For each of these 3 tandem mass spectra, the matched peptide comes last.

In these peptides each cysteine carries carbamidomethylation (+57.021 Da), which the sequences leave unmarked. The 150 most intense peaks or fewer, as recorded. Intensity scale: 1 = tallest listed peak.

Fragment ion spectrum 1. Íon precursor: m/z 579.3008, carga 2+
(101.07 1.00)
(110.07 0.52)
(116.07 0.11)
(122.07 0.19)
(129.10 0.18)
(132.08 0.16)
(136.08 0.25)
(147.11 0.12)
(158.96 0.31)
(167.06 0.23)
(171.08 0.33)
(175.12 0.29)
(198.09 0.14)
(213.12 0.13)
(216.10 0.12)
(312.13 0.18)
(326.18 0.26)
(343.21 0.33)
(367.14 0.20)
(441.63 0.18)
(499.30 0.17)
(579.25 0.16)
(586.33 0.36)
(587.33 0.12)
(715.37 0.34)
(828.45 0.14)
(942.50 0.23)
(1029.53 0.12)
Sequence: GASNLESGVPAR
Confidence: 99%
Source protein: Ig-like domain-containing protein (A0ABK0L0G0) | Protein positions: 61-72 | Neutral mass: 1156.587 Da
Explained peaks: a2 at 101.07; y1 at 175.12; b3-H2O at 198.09; b3 at 216.10; b4-H2O at 312.13; y3-NH3 at 326.18; y3 at 343.21; y5 at 499.30; y6 at 586.33; y6 13C at 587.33; y7 at 715.37; y8 at 828.45; y9 at 942.50; y10 at 1029.53

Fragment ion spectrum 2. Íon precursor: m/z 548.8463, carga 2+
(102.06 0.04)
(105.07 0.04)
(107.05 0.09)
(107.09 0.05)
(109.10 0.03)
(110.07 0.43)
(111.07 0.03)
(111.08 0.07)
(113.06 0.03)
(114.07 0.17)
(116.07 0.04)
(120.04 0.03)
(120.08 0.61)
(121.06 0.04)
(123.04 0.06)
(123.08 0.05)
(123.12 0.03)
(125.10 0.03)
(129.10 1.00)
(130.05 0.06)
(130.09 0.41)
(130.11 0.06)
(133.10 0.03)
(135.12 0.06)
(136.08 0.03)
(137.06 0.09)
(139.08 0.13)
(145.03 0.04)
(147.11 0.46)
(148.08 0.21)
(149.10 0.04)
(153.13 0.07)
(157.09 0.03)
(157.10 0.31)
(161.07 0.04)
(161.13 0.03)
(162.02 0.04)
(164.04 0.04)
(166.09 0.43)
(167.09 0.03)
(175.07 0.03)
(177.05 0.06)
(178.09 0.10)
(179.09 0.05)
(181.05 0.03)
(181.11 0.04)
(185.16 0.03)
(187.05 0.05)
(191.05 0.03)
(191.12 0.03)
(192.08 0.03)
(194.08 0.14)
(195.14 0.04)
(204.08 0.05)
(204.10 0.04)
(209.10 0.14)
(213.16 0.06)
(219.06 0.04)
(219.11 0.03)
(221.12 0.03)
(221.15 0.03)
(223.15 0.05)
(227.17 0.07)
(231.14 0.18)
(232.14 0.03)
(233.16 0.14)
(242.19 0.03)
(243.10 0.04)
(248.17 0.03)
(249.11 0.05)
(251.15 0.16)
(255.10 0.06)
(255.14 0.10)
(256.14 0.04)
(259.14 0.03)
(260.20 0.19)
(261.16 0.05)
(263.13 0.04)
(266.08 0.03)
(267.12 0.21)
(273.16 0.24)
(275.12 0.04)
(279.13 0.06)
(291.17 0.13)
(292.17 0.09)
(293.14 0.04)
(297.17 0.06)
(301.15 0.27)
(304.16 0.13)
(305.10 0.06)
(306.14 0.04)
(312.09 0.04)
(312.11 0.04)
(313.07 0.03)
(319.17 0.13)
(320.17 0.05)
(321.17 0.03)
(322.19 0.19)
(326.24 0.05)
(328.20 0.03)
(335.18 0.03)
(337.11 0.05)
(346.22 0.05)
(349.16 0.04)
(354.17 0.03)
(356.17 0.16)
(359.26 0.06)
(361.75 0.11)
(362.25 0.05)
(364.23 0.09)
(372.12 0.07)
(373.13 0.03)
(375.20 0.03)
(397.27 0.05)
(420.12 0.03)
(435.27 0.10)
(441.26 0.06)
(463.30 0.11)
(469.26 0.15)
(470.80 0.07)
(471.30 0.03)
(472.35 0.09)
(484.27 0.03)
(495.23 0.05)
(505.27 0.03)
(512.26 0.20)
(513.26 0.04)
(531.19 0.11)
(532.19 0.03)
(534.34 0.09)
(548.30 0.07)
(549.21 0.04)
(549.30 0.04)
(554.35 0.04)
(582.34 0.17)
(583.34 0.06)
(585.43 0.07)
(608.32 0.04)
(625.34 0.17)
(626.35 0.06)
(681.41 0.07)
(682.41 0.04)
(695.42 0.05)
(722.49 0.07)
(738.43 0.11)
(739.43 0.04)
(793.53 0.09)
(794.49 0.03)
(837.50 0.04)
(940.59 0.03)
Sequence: (carb)-IFAHLIVLK
Confidence: 85%
Source protein: Alpha-1-acid glycoprotein (Orm1, P02764) | Protein positions: 116-124 | Neutral mass: 1095.678 Da
Explained peaks: Imm-H at 110.07; Imm-H 13C at 111.07; Imm-F at 120.08; a1 at 129.10; y1-NH3 at 130.09; a1 13C at 130.11; y1 at 147.11; b1 at 157.10; internal-AH-CO at 181.11; internal-IV-CO at 185.16; internal-FA-CO at 191.12; internal-AH at 209.10; internal-IV at 213.16; internal-FA at 219.11; internal-HL-CO at 223.15; internal-LI at 227.17; y2-H2O at 242.19; internal-HL at 251.15; y2 at 260.20; b2 at 304.16; internal-AHL at 322.19; internal-LIV at 326.24; internal-FAH at 356.17; y3 at 359.26; y6++ at 361.75; y6++ 13C at 362.25; internal-HLI at 364.23; b3 at 375.20; y7++ at 397.27; internal-AHLI at 435.27; internal-HLIV at 463.30; internal-FAHL at 469.26; y8++ at 470.80; y8++ 13C at 471.30; y4 at 472.35; a4 at 484.27; b4 at 512.26; b4 13C at 513.26; y5 at 585.43; b5 at 625.34; b5 13C at 626.35; y6 at 722.49; b6 at 738.43; b6 13C at 739.43; y7 at 793.53; b7 at 837.50; y8 at 940.59

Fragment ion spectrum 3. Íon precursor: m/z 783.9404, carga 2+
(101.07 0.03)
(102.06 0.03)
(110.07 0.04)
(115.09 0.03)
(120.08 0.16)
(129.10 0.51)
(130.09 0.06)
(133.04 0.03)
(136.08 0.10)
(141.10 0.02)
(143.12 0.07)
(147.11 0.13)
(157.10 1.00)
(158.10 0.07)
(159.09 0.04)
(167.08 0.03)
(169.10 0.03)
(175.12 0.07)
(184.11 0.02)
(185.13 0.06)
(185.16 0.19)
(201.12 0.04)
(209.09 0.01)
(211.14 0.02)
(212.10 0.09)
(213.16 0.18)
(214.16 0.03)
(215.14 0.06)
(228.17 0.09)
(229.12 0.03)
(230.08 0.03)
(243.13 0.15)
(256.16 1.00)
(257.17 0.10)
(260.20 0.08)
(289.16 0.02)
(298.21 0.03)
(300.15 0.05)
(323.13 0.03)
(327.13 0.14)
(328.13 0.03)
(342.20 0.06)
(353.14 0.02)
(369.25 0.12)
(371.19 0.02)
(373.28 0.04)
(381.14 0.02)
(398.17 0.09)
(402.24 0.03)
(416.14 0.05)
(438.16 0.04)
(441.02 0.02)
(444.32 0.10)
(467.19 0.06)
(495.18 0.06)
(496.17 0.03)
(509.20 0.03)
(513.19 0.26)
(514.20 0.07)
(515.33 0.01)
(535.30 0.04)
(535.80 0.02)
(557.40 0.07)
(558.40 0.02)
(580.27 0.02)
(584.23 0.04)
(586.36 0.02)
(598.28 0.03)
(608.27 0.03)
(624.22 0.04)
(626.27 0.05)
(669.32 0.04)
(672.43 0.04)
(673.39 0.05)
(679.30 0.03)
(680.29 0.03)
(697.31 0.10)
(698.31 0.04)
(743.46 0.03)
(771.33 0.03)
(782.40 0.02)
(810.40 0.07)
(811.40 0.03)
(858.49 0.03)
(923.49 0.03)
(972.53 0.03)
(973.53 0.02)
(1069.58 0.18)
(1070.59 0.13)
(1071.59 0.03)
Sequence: (carb)-LVLEPNDADIALLK
Confidence: 90%
Source protein: Plasminogen (Plg, Q01177) | Protein positions: 659-672 | Neutral mass: 1565.866 Da
Explained peaks: Imm-E at 102.06; a1 at 129.10; y1-NH3 at 130.09; y1 at 147.11; b1 at 157.10; b1 13C at 158.10; internal-PN-CO at 184.11; internal-IA at 185.13; internal-VL-CO at 185.16; internal-DI-CO at 201.12; internal-PN at 212.10; internal-VL at 213.16; internal-VL 13C at 214.16; internal-LE-CO at 215.14; a2 at 228.17; internal-DI at 229.12; internal-ND at 230.08; internal-LE at 243.13; b2 at 256.16; b2 13C at 257.17; y2 at 260.20; internal-IAL at 298.21; internal-ADI at 300.15; internal-PND at 327.13; internal-PND 13C at 328.13; internal-VLE at 342.20; b3 at 369.25; internal-ADIA at 371.19; y3 at 373.28; internal-PNDA at 398.17; internal-NDAD at 416.14; y4 at 444.32; internal-PNDAD at 513.19; internal-PNDAD 13C at 514.20; y10++ at 535.30; y10++ 13C at 535.80; y5 at 557.40; y5 13C at 558.40; internal-PNDADI at 626.27; y6 at 672.43; y7 at 743.46; y8 at 858.49; y9 at 972.53; y9 13C at 973.53; y10 at 1069.58; y10 13C at 1070.59; y10 13C2 at 1071.59

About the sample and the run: The sample was taken from Rattus norvegicus. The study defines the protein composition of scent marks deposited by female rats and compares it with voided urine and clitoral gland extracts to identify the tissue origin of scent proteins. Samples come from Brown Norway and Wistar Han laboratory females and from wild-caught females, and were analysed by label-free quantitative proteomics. Proteolytic enzyme: trypsin.